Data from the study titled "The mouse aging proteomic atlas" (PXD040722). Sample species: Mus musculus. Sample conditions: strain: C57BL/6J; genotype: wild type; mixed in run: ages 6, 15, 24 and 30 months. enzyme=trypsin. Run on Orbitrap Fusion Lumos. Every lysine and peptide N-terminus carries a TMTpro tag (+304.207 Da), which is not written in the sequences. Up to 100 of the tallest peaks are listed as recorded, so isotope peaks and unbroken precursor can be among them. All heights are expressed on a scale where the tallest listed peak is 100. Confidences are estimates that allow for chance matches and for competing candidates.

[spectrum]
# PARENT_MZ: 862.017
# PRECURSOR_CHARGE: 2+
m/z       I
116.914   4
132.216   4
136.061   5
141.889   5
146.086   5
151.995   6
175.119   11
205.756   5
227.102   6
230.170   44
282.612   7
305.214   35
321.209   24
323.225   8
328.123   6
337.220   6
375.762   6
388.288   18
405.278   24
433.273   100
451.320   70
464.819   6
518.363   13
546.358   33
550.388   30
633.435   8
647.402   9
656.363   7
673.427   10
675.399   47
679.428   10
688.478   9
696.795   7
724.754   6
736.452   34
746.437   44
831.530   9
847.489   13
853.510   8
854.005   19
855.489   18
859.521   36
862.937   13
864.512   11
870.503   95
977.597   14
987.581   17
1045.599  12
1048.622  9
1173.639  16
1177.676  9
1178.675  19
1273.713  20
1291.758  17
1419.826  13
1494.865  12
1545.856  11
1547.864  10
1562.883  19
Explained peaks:
y1	451.320
y2	550.388
y3	679.428
y4	736.452
y5	864.512
y6	977.597
y8	1177.676
b1	433.273
b2	546.358
b3	675.399
b4	746.437
b5	859.521
b6	987.581
b8	1173.639
y5-NH3	847.489
a1	405.278
a2	518.363
a3	647.402
a5	831.530
parent-NH3^2	853.510
intact tag	305.214
Potential peptides:
1. QIEALQGEVK | 99%
Calculated monoisotopic mass: 1722.0173 Da
Explained intensity: 53%
Bond coverage: 9 of 9
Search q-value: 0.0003
Species: Mus musculus
Neutral mass: 1722.019 Da
Residues whose order the peaks leave open: none